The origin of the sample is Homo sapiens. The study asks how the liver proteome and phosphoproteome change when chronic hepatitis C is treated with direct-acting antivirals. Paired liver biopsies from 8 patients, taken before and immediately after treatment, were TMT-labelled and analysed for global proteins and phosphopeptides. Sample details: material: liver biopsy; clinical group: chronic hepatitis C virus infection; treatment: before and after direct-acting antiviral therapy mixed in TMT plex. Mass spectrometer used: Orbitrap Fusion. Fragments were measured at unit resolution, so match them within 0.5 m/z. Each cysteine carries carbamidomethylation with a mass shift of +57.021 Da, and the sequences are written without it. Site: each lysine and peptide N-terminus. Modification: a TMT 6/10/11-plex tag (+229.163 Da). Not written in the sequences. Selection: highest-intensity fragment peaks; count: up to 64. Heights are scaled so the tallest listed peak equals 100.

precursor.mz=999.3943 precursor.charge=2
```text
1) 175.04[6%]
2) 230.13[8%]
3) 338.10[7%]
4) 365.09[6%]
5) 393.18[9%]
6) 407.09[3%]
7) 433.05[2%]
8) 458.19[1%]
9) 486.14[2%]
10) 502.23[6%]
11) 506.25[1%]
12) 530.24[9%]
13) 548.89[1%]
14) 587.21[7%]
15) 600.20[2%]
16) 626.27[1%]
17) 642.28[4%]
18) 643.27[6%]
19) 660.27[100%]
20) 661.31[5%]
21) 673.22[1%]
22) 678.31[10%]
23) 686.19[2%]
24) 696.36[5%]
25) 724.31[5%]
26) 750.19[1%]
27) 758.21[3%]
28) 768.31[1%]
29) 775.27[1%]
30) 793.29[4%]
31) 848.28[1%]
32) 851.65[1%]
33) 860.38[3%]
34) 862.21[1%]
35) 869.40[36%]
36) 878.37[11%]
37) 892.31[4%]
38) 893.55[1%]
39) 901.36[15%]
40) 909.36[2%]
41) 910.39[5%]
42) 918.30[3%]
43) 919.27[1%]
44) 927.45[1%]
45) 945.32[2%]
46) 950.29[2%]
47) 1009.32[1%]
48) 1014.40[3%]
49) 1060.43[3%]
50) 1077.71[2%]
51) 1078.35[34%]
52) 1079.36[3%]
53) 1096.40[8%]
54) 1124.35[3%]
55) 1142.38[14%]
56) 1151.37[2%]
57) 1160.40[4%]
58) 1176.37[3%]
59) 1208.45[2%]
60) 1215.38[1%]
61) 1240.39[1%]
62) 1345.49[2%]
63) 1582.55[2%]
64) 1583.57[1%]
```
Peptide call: YHGHS[Phospho]M[Oxidation]SDPGVS[Phospho]YR (prob. 0.95)
Modifications: phosphorylation on S5, oxidation on M6 and phosphorylation on S12 | Elemental formula: C76[13C]4H119N22[15N]O31P2S | Monoisotopic mass: 1996.7743 Da | Mass error: -0.1 ppm | Bonds covered: 6 of 13 | Observed mass: 1996.774 Da
Annotation:
175.04	y1
338.10	y2
758.21	y6
393.18	b1
530.24	b2
724.31	b4
1240.39	b8
407.09	y3-H3PO4
506.25	y4-H3PO4
643.27	y5-H2O
660.27	y6-H3PO4
775.27	y7-H3PO4
1009.32	y9-H3PO4
1176.37	y10-H3PO4
793.29	b5-H3PO4
1142.38	b8-H3PO4
365.09	a1
502.23	a2
696.36	a4